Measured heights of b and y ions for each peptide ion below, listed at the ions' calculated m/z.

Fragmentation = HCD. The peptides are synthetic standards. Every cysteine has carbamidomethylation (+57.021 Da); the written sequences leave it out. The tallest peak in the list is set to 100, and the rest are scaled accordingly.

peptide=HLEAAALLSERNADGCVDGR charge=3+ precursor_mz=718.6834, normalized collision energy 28
175.1190 1% y1+, 232.1404 28% y2+, 251.1503 50% b2+,
380.1928 6% b3+, 451.2299 4% b4+, 522.2671 5% b5+,
560.2516 5% y10++, 593.3042 3% b6+, 624.7729 1% y11++,
653.3491 1% b12++, 663.2879 21% y6+, 668.2889 4% y12++,
688.8677 1% b13++, 706.3882 4% b7+, 724.8310 3% y13++,
746.3812 14% b14++, 781.3730 6% y14++, 816.8915 10% y15++,
819.4723 2% b8+, 852.4101 12% y16++, 854.9072 2% b16++,
887.9286 23% y17++, 904.4414 2% b17++, 952.4500 100% y18++,
961.9549 13% b18++, 1008.9920 41% y19++

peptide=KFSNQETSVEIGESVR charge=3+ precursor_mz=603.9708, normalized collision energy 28
175.1190 5% y1+, 274.1874 1% y2+, 276.1707 1% b2+,
330.6874 5% y6++, 361.2194 13% y3+, 367.6770 4% b6++,
418.2009 4% b7++, 444.7429 1% y8++, 461.7169 1% b8++,
488.2589 1% y9++, 490.2620 15% y4+, 511.2511 1% b9++,
547.2834 100% y5+, 575.7724 5% b10++, 605.3042 5% b5+,
660.3675 46% y6+, 734.3468 8% b6+, 789.4101 50% y7+,
835.3945 7% b7+, 888.4785 7% y8+, 922.4265 19% b8+,
975.5106 8% y9+, 1021.4949 17% b9+, 1076.5582 2% y10+,
1150.5375 31% b10+

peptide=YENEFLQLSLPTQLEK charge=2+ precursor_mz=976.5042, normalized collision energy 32
147.1128 4% y1+, 276.1554 4% y2+, 293.1132 20% b2+,
389.2395 9% y3+, 407.1561 16% b3+, 517.2980 6% y4+,
536.1987 15% b4+, 618.3457 4% y5+, 683.2672 8% b5+,
715.3985 100% y6+, 796.3512 6% b6+, 828.4825 21% y7+,
915.5146 46% y8+, 924.4098 3% b7+, 1028.5986 32% y9+,
1037.4939 2% b8+, 1156.6572 21% y10+, 1269.7413 20% y11+,
1416.8097 9% y12+, 1545.8523 2% y13+, 1659.8953 1% y14+

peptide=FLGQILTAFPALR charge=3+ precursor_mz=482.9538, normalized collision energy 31
175.1190 15% y1+, 228.6501 28% y4++, 261.1598 22% b2+,
288.2030 4% y2+, 302.1843 4% y5++, 318.1812 2% b3+,
359.2401 14% y3+, 446.2398 3% b4+, 456.2929 100% y4+,
559.3239 3% b5+, 603.3613 34% y5+, 674.3984 6% y6+,
775.4461 6% y7+, 888.5302 4% y8+

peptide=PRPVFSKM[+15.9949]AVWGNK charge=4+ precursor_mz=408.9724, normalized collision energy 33
131.0815 2% y2++, 147.1128 61% y1+, 225.6448 11% b4++,
252.6319 2% y4++, 254.1611 64% b2+, 261.1557 31% y2+,
299.1790 13% b5++, 318.1772 69% y3+, 320.5092 3% b8+++,
342.6950 4% b6++, 344.1883 8% b9+++, 351.2139 9% b3+,
377.2111 2% b10+++, 406.7425 12% b7++, 450.2823 65% b4+,
480.2602 9% b8++, 504.2565 100% y4+, 515.7787 30% b9++,
518.7659 7% y9++, 565.3130 5% b10++, 592.3000 4% y10++,
597.3508 18% b5+, 603.3250 6% y5+, 674.3621 6% y6+,
684.3828 16% b6+, 812.4777 28% b7+, 821.3975 3% y7+

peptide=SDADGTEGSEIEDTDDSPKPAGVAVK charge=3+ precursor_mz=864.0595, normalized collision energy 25
147.1128 5% y1+, 203.0663 34% b2+, 246.1812 3% y2+,
274.1034 21% b3+, 317.2183 5% y3+, 389.1303 22% b4+,
433.7766 2% y9++, 446.1518 8% b5+, 473.3082 2% y5+,
477.2926 4% y10++, 534.8060 4% y11++, 547.1995 12% b6+,
592.3195 1% y12++, 641.3981 10% y7+, 642.8433 7% y13++,
676.2421 11% b7+, 700.3568 8% y14++, 733.2635 4% b8+,
764.8781 22% y15++, 769.4930 1% y8+, 820.2955 2% b9+,
821.4202 23% y16++, 866.5458 5% y9+, 885.9415 23% y17++,
929.4575 23% y18++, 953.5778 6% y10+, 957.9682 100% y19++,
1022.4895 57% y20++, 1062.4222 2% b11+, 1068.6047 3% y11+,
1073.0133 19% y21++, 1101.5240 37% y22++, 1159.0375 18% y23++,
1183.6317 2% y12+, 1194.5560 5% y24++, 1284.6794 3% y13+,
1399.7063 3% y14+, 1528.7489 3% y15+